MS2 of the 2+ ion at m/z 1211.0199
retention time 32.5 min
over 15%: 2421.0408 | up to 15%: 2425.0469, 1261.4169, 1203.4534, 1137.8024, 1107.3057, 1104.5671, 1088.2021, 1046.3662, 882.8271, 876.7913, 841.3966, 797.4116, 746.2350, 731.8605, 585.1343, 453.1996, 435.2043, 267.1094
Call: HESVETC[Carbamidomethyl]C[Carbamidomethyl]EWGNAC[Carbamidomethyl]GAIVVSR
Confidence: about even, 60%
Assignments: b2 = 267.1094, b4-H2O = 435.2043, precursor = 2421.0408

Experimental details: The sample comes from Caulobacter vibrioides NA1000. Recorded for this sample: strain: NA1000; material: whole cells. Proteolytic enzyme: trypsin. The data come from timsTOF Pro.